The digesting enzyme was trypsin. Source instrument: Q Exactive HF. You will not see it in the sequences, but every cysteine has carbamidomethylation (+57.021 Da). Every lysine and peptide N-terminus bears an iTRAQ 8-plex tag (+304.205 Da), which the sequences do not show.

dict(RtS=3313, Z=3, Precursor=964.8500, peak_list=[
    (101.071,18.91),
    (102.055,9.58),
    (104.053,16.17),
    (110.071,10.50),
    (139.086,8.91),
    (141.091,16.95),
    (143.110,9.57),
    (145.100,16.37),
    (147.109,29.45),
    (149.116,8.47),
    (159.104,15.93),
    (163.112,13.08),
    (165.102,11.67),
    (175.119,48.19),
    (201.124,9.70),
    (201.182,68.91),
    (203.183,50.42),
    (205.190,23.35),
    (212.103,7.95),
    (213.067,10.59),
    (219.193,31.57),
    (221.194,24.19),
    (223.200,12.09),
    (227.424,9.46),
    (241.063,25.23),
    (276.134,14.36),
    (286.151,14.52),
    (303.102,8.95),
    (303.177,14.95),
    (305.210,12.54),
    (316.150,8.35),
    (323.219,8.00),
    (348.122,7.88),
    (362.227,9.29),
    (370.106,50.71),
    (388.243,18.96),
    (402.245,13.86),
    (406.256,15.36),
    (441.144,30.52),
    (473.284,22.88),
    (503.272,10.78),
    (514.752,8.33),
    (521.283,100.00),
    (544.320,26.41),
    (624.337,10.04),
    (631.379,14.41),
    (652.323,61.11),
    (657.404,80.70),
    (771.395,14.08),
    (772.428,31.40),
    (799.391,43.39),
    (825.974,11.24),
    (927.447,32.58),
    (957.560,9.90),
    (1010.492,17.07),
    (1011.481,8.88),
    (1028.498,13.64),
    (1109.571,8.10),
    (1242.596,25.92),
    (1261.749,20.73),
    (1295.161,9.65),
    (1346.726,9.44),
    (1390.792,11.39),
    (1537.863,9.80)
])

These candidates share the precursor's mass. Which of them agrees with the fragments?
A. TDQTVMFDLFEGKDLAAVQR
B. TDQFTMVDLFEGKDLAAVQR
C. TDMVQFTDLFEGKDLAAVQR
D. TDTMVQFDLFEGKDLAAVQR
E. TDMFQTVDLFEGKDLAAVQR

Answer: E

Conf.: firm, 99%
Annotated peaks: 521.283 -> b(2), 657.404 -> y(6), 652.323 -> b(3), 175.119 -> y(1), 799.391 -> b(4), 927.447 -> b(5), 772.428 -> y(7), 544.320 -> y(5), 1242.596 -> b(8), 473.284 -> y(4), 1261.749 -> y(9), 101.071 -> Q immonium, 1010.492 -> b(6)-H2O, 104.053 -> M immonium, 406.256 -> b(1), 303.177 -> y(2), 286.151 -> y(2)-NH3, 631.379 -> y(9)++, 276.134 -> internal-FQ, 771.395 -> a(4), 402.245 -> y(3), 1028.498 -> b(6), 305.210 -> whole tag, 1390.792 -> y(10), 825.974 -> y(12)++, 503.272 -> b(2)-H2O, 624.337 -> a(3), 1537.863 -> y(11), 201.124 -> internal-TV, 102.055 -> E immonium, 1011.481 -> b(6)-NH3, 316.150 -> internal-TVD